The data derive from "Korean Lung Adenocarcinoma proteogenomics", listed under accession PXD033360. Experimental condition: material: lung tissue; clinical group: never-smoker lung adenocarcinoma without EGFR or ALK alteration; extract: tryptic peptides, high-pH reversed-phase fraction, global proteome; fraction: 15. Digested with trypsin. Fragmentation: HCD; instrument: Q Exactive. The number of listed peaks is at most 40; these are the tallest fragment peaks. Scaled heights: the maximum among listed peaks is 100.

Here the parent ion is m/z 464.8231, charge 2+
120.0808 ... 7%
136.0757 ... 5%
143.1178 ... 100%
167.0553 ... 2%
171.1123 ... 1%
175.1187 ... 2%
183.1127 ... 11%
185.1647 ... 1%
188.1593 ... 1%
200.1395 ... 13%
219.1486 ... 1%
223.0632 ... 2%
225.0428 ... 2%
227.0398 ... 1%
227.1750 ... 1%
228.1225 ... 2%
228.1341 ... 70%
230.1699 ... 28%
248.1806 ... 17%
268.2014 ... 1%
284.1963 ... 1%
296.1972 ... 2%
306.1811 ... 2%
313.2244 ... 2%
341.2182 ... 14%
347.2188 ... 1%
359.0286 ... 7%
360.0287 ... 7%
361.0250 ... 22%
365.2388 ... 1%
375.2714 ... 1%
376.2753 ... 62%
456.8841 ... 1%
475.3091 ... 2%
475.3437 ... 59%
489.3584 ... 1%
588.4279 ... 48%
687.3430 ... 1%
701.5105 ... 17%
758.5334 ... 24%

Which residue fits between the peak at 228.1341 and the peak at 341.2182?
For a gap of 113.0841, the match is leucine or isoleucine (L/I), with residue mass 113.0841.

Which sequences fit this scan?
VAGLVLK(tmt) (95%)

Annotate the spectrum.
143.1178: a2+, 228.1341: b3+, 376.2753: y1+, 588.4279: y3+, 230.1699: whole tag, 758.5334: y5+, 701.5105: y4+, 341.2182: b4+, 200.1395: a3+, 313.2244: a4+, 489.3584: y2+, 171.1123: b2+

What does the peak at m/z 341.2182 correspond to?
At m/z 341.2182 the ion is b4+, which denotes the first 4 residues (VAGL), charge 1+.

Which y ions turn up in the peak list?
y1, y2, y3, y4 and y5.

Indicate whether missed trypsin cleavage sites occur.
The peptide contains none.

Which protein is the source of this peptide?
LisH domain-containing protein ARMC9 (ARMC9, Q7Z3E5), residues 499 to 505.